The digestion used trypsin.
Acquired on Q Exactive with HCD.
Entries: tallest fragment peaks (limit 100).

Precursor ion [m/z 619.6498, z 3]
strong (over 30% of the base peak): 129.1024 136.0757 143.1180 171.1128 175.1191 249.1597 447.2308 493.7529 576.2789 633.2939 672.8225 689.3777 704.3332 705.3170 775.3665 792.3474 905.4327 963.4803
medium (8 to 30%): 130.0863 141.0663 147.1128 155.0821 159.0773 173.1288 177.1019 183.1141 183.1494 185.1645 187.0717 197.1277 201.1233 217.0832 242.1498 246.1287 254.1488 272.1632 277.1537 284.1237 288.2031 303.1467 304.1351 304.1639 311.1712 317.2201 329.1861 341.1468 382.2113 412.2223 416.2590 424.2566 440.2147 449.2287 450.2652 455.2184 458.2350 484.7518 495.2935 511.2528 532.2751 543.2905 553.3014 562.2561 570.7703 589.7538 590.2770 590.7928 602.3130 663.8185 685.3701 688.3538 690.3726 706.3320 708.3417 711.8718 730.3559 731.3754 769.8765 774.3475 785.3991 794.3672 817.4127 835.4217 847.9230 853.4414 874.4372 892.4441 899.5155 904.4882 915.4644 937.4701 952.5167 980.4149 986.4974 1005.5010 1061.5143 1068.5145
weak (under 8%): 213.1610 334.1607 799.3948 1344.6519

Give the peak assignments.
y1 175.12
y4 447.23
y5 576.28
y6 705.32
y7 792.35
y8 905.43
y10 1061.51
y13 2+ 672.82
y14 2+ 708.34
b2 171.11
b3 242.15
b10 853.44
b11 952.52
y9-H2O 986.50
y9-H2O 2+ 493.75
y13-H2O 2+ 663.82
y16-H2O 2+ 799.39
b4-H2O 311.17
b5-H2O 424.26
b6-H2O 495.29
a2 143.12
int(AS-H2O) 141.07
int(PG) 155.08
int(AS) 159.08
int(SI-CO) 173.13
int(SI-H2O) 183.11
int(VL-CO) 185.16
int(GE) 187.07
int(SI) 201.12
int(VL) 213.16
int(SE) 217.08
int(PGE) 284.12
int(PGEG) 341.15
int(PGEGV) 440.21
int(PGEGVL) 553.30

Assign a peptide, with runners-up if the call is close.
GLASIAPGEGVLSEEGSQR
Assignment confidence: 0.99

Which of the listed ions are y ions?
y1, y4, y5, y6, y7, y8, y10, y13 and y14.

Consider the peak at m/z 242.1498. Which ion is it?
The ion observed at m/z 242.1498 is b3. It represents the first 3 residues (GLA), charge 1+.

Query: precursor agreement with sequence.
Taking 619.6498 as the calculated m/z, the error equals 0.0 ppm.